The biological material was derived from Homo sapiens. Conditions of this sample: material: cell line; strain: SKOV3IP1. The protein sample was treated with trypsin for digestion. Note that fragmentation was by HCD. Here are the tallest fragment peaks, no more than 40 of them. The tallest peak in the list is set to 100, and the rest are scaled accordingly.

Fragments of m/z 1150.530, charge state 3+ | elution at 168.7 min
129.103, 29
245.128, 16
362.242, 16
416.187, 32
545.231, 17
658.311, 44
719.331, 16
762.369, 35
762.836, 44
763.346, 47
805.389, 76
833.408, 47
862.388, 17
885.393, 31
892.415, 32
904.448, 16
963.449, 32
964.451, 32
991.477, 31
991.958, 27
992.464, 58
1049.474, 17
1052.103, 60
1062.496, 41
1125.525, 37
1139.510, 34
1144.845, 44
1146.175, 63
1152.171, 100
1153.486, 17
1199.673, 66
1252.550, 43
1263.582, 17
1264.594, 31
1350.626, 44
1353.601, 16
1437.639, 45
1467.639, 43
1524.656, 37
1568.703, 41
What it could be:
1) RGSDELFSTC[Carbamidomethyl]VTNGPFIMSSNSASAANGNDSKK	secure
Chemical formula: C141H225N43O54S2
Share of listed intensity explained: 64%
Backbone bonds with an ion: 20 of 32
Protein's organism: Homo sapiens
Precursor neutral mass: 3448.568 Da
Annotated peaks:
- y(1)-H2O, 129.103
- int(PF), 245.128
- y(3), 362.242
- b(4), 416.187
- b(5), 545.231
- b(6), 658.311
- y(15)²⁺, 719.331
- y(7), 762.369
- b(14)²⁺, 762.836
- b(7), 805.389
- y(8), 833.408
- b(8), 892.415
- y(9), 904.448
- y(19)²⁺, 963.449
- y(10), 991.477
- y(20)²⁺, 991.958
- y(20)²⁺ M+1, 992.464
- y(11), 1062.496
- precursor-NH3³⁺, 1144.845
- b(10), 1153.486
- b(11), 1252.550
- y(13), 1263.582
- y(14), 1350.626
- b(12), 1353.601
- y(15), 1437.639
- b(13), 1467.639
- b(14), 1524.656
- y(16), 1568.703